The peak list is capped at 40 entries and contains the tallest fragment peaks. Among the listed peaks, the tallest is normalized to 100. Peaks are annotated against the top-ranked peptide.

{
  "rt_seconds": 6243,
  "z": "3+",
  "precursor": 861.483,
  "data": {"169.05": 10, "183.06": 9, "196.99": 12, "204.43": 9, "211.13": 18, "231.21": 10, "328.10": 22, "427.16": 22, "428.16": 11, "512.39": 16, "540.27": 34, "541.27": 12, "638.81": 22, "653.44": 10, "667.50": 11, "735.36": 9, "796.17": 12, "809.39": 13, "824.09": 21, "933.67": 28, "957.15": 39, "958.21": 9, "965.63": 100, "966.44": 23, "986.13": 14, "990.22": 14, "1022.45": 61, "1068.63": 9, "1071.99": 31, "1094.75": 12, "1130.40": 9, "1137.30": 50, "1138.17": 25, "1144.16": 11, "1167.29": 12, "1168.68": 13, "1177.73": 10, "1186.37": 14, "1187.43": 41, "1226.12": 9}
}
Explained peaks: 809.39 (y14²⁺), 1022.45 (y18²⁺), 1071.99 (y19²⁺ +V), 1137.30 (y20²⁺ +M), 824.09 (y22³⁺ +PV), 211.13 (b2 +IP), 540.27 (b5 +VMV), 653.44 (b6 +I), 1094.75 (b10), 1177.73 (y21-H2O²⁺), 1226.12 (y22-H2O²⁺), 183.06 (a2), 512.39 (a5), 965.63 (b9 or y17²⁺), 541.27 (b5 isotope)
Candidate: IPVMVIPTNEELM[Oxidation]IARDTLALVK
Estimated probability: 90%
Mods: oxidation on M13
Calculated mass: 2581.4223 Da
Backbone bonds with an ion: 8 of 22
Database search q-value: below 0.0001
Species: Filifactor alocis
Observed mass: 2581.427 Da
Residues whose order the peaks leave open: P7-N9, E11-K23

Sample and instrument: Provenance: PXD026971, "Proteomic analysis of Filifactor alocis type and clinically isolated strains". The sample was obtained from Filifactor alocis. Experimental condition: material: cells; medium: fastidious anaerobe agar; time: 3 days; extract: tryptic digest (PreOmics iST). Proteins were digested with trypsin. MS/MS on Orbitrap Fusion, fragmentation by HCD. Fragments were measured at unit resolution, so match them within 0.5 m/z.